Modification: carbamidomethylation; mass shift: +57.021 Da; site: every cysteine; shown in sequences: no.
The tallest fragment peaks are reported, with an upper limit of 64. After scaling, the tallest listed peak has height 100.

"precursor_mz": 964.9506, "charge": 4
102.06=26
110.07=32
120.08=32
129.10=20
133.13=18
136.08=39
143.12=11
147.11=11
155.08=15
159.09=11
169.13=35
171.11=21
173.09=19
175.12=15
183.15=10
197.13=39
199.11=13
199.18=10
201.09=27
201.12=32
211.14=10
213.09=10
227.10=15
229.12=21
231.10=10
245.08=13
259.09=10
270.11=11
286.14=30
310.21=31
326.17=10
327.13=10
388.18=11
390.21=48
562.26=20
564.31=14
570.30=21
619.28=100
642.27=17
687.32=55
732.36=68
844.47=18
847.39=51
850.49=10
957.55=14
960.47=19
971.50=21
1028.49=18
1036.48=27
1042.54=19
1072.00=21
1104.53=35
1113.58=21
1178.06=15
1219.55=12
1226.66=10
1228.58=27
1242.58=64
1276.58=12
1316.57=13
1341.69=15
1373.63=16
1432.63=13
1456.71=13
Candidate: AELMERLQAALDDEEAGGRPAMEPGN[+0.9840]GSLDLGGDSAGR, probability 99%
PTMs: deamidation on N26; Calculated mass: 3855.7640 Da; Precursor error: +2.4 ppm; Intensity explained: 67%; Bonds covered: 22 of 37; Source protein: Heterogeneous nuclear ribonucleoprotein U (HNRNPU, Q00839); Residues: 32-69
Assigned peaks: 102.06 = imm E | 143.12 = int(LG-CO) | 155.08 = int(PG) | 171.11 = int(LG) | 173.09 = a2 | 175.12 = y1 | 199.11 = int(EP-CO) | 201.09 = b2 | 201.12 = int(SL) | 227.10 = int(EP) | 229.12 = int(LD) | 231.10 = int(EE-CO) | 245.08 = int(DE) | 259.09 = int(EE) | 270.11 = int(PGN[+0.9840]) | 286.14 = int(DLG) | 327.13 = int(PGN[+0.9840]G) | 390.21 = y4 | 562.26 = y6 | 619.28 = y7 | 687.32 = y15++ | 732.36 = y8 | 847.39 = y9 | 960.47 = y10 | 971.50 = b8 | 1028.49 = b19++ | 1036.48 = y22++ | 1042.54 = b9 | 1072.00 = y23++ | 1104.53 = y12 | 1113.58 = b10 | 1178.06 = b22++ | 1219.55 = y13 | 1226.66 = b11 | 1242.58 = b23++ | 1276.58 = y14 | 1341.69 = b12 | 1373.63 = y15 | 1456.71 = b13

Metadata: Source organism: Homo sapiens. The proteins had been digested by trypsin. MS2 fragmentation method: HCD.